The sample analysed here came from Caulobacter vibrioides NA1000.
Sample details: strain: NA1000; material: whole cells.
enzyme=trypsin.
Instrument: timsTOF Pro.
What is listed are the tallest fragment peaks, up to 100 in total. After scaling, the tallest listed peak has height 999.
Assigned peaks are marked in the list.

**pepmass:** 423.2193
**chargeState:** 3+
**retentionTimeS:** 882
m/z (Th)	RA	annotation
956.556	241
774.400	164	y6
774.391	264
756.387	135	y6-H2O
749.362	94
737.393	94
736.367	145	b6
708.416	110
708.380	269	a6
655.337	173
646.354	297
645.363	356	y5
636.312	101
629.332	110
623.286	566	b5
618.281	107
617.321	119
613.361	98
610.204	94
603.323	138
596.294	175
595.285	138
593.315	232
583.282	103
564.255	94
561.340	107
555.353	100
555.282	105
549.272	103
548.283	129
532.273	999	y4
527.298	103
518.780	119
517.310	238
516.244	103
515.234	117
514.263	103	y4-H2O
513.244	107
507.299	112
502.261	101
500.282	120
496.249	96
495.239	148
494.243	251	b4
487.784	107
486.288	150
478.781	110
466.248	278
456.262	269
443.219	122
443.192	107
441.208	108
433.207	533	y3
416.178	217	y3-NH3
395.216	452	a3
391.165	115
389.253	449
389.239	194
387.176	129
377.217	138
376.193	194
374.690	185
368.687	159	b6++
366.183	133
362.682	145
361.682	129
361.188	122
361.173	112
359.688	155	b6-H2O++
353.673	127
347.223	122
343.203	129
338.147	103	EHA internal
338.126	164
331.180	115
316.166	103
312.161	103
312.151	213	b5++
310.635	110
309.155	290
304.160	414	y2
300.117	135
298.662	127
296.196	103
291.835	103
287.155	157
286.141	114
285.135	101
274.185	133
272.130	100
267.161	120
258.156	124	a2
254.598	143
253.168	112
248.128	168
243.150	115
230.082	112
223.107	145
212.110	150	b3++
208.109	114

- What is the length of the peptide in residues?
  Length: 10 residues.

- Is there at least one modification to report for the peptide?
  No reportable modification.

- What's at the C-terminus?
  It is arginine (R).

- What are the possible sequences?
  1) REHAELVEER | secure, 99%

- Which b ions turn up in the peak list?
  b3, b4, b5 and b6.